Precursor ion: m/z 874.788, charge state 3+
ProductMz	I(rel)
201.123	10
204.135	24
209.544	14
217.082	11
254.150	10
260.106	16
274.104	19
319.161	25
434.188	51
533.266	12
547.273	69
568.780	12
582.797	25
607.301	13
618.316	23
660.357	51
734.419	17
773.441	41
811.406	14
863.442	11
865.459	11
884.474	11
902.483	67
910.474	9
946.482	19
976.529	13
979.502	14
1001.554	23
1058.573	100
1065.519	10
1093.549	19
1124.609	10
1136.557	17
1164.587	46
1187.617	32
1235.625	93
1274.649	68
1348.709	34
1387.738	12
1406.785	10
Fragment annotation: y10 (1058.573) | b11 (1235.625) | y5 (547.273) | y12 (1274.649) | y8 (902.483) | y4 (434.188) | y6 (660.357) | b10 (1164.587) | y7 (773.441) | b12 (1348.709) | y11 (1187.617) | b10^2+ (582.797) | y3 (319.161) | y2 (204.135) | y9 (1001.554) | b11^2+ (618.316) | internal SEG (274.104) | b8 (946.482) | b9 (1093.549) | b2 (260.106) | b15^2+ (811.406) | b5 (607.301) | y13 (1387.738) | y8-H2O (884.474) | internal SE (217.082) | internal LS (201.123)
Candidates:
* VC[+57.0215]LPHPEIFAALSEGVELLLDDGK, probability 99%
Mods: carbamidomethylation on C2
Formula: C118H188N28O37S
Monoisotopic mass: 2621.3411 Da
Cleavages seen: 17 of 23
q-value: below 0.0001
Source protein: Pyruvate kinase (pyk3, Q0K2M2)
Position in protein: 108-131
Measured neutral mass: 2621.342 Da

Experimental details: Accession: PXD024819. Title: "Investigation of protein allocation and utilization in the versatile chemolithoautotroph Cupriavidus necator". Sample from Cupriavidus necator H16. The sample: strain: H16 (DSM 428); genome: GCA_000009285.2; material: whole cells; setting: chemostat steady state; medium: minimal medium, ammonium limitation (fructose carbon source); dilution rate: 0.20 per hour. The digestion used trypsin. Tandem mass spectra were obtained on Q Exactive HF by means of HCD fragmentation.